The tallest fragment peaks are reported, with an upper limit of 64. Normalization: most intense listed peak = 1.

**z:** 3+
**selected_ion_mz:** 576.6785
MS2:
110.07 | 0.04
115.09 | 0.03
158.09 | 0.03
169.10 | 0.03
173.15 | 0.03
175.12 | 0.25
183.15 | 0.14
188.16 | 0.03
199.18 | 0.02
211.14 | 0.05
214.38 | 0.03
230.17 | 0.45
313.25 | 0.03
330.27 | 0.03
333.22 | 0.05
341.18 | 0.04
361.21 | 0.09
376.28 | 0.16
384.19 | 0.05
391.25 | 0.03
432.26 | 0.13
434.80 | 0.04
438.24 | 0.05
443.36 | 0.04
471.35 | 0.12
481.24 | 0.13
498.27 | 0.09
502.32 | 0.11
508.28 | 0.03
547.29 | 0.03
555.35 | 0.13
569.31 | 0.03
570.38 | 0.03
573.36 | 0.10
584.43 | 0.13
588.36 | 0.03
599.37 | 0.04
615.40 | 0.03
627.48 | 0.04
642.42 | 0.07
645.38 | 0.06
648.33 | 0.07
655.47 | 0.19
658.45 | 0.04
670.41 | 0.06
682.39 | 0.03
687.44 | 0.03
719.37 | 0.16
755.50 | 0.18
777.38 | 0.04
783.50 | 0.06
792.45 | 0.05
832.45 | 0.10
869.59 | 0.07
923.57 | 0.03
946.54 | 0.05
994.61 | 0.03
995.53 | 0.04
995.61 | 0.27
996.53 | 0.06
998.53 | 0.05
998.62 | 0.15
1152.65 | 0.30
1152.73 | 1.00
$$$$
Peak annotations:
158.09 → y1-NH3
175.12 → y1
230.17 → intact tag
432.26 → y4
502.32 → b3
547.29 → y5
555.35 → b4-H2O
573.36 → b4
642.42 → a5
648.33 → y6
670.41 → b5
719.37 → y7
755.50 → a6
783.50 → b6
832.45 → y8
Putative peptide: SGK(+229.16)APILIATDVASR, 0.99
Molecular formula: C73[13C]4H135N20[15N]O23 | Intensity explained: 32% | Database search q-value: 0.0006 | From protein: Probable ATP-dependent RNA helicase DDX17 (DDX17, Q92841) | Observed mass: 1727.014 Da | Order not fixed by the main ion series: S1-K3, V12-S14

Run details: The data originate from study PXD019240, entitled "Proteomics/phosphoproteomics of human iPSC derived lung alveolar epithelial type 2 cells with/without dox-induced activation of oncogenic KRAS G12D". organism=Homo sapiens. The peptides result from digestion with trypsin. Acquisition instrument: Q Exactive HF-X. Note that fragments of known charge are reported as if singly charged.